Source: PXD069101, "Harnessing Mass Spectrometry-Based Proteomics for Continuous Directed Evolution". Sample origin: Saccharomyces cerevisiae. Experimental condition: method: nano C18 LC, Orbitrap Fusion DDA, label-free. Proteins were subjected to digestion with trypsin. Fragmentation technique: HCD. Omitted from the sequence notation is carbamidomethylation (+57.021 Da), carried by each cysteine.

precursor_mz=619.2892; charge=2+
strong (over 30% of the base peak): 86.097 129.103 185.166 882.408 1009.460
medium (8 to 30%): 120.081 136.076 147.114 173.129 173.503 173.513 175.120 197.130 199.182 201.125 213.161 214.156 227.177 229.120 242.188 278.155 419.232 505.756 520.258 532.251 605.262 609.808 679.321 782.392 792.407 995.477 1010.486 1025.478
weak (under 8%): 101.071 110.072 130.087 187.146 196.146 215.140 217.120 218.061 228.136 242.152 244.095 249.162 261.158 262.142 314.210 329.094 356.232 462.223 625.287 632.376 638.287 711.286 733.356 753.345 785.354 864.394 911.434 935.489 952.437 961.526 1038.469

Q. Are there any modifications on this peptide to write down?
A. None.

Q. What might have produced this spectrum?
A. VEGCLFGNGER
Assignment confidence: 99%
Next best: none

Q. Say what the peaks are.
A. 86.097 (immonium L/I), 120.081 (immonium F), 175.120 (y1), 201.125 (a2), 229.120 (b2), 532.251 (y5), 679.321 (y6), 792.407 (y7), 952.437 (y8), 1009.460 (y9)